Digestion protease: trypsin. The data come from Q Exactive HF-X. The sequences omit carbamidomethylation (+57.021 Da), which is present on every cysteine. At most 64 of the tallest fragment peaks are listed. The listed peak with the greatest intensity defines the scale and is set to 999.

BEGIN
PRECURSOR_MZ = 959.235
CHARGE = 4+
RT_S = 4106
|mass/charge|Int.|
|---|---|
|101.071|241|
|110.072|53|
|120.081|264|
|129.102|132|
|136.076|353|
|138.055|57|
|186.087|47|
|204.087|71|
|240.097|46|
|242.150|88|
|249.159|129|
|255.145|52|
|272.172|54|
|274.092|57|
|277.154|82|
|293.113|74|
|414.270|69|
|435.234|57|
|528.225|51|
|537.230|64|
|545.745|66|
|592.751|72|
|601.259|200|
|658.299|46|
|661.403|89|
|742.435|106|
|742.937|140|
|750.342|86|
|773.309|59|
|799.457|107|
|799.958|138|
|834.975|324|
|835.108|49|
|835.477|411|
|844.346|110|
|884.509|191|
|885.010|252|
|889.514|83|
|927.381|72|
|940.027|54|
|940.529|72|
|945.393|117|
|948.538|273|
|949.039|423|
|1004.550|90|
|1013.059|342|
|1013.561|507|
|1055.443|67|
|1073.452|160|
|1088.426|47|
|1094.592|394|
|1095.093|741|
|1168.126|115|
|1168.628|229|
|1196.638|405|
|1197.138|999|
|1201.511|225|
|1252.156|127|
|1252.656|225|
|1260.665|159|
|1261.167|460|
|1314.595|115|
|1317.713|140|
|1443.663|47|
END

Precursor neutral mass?
The calculation (m/z − 1.00728) × 4 returns 3832.911 Da.

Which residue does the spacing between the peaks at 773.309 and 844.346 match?
The match is alanine (A): gap 71.037, residue mass 71.037.

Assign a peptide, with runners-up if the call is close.
IYEDHDATQQLQGFYEQVANPLLRDVELLYPR
ID confidence: very strong
Runners-up: none

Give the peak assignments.
mz,ion
272.172,y2
435.234,y3
661.403,y5
889.514,y7
742.435,y12^2+
799.457,y13^2+
834.975,y14^2+
884.509,y15^2+
948.538,y16^2+
1013.059,y17^2+
1094.592,y18^2+
1168.126,y19^2+
1196.638,y20^2+
1260.665,y21^2+
277.154,b2
773.309,b6
844.346,b7
945.393,b8
1073.452,b9
537.230,b9^2+
1201.511,b10
601.259,b10^2+
1314.595,b11
750.342,b13^2+
255.145,y2-NH3
940.027,y16-NH3^2+
1252.156,y21-NH3^2+
927.381,b8-H2O
1055.443,b9-H2O
528.225,b9-H2O^2+
592.751,b10-NH3^2+
249.159,a2
186.087,int(QG)
242.150,int(QL)
293.113,int(YE)
101.071,imm. Q
110.072,imm. H
120.081,imm. F
136.076,imm. Y
742.937,y12^2+ isotope
799.958,y13^2+ isotope
835.477,y14^2+ isotope
885.010,y15^2+ isotope
940.529,y16-NH3^2+ isotope
949.039,y16^2+ isotope
1013.561,y17^2+ isotope
1095.093,y18^2+ isotope
1168.628,y19^2+ isotope
1197.138,y20^2+ isotope
1252.656,y21-NH3^2+ isotope
1261.167,y21^2+ isotope

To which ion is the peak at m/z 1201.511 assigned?
m/z 1201.511 is identified as b10, representing the first 10 residues (IYEDHDATQQ), charge 1+.

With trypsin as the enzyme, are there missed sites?
The peptide has 1, after R24.